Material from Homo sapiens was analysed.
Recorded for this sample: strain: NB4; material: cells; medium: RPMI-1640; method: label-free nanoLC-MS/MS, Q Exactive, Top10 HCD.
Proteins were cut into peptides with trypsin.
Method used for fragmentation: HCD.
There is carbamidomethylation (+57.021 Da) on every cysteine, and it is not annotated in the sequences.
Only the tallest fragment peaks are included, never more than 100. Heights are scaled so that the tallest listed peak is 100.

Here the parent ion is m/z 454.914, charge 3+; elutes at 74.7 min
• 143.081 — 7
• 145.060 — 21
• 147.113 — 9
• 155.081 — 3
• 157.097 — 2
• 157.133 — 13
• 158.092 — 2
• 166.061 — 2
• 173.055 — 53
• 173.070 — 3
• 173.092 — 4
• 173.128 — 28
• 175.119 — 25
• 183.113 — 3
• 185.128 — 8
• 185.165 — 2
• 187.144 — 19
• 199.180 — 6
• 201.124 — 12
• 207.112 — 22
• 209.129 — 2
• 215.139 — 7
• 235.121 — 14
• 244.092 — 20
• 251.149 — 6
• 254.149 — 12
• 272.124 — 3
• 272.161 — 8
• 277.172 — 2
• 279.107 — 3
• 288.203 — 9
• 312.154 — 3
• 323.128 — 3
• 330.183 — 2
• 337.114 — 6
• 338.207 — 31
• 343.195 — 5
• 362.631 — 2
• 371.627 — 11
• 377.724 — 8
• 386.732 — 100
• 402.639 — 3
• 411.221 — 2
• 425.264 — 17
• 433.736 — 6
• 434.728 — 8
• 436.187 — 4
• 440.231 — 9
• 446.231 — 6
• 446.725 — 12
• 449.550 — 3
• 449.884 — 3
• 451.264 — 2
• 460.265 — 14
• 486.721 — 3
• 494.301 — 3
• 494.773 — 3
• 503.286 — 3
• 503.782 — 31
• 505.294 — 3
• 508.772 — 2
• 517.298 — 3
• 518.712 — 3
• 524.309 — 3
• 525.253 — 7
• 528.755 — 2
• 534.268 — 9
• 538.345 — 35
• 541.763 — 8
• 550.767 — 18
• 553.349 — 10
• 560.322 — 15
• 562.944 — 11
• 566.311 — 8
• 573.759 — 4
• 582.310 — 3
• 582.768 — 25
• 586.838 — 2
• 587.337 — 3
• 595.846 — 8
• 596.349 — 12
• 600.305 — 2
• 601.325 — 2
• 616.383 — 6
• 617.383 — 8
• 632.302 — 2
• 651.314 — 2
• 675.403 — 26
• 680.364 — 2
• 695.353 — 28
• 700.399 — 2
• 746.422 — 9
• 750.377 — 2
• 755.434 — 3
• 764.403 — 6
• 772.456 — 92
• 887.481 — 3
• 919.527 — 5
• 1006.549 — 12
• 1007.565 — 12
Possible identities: {"(carb)-EALSFPHLHLR": "high, 99%"}
Theoretical neutral mass: 1361.7204 Da
Bonds covered: 10 of 10
Species: Homo sapiens
Stretches of unproven order: none
Assignments: 175.119 is y1; 288.203 is y2; 425.264 is y3; 538.345 is y4; 675.403 is y5; 338.207 is y5 2+; 772.456 is y6; 386.732 is y6 2+; 919.527 is y7; 460.265 is y7 2+; 1006.549 is y8; 503.782 is y8 2+; 560.322 is y9 2+; 595.846 is y10 2+; 173.055 is b1; 244.092 is b2; 158.092 is y1-NH3; 755.434 is y6-NH3; 494.773 is y8-H2O 2+; 586.838 is y10-H2O 2+; 145.060 is a1; 157.133 is int. AL-CO; 173.128 is int. LS-CO; 183.113 is int. LS-H2O; 185.128 is int. AL; 201.124 is int. LS; 251.149 is int. HL; 254.149 is int. ALS-H2O; 272.161 is int. ALS; 587.337 is y10-H2O 2+ isotope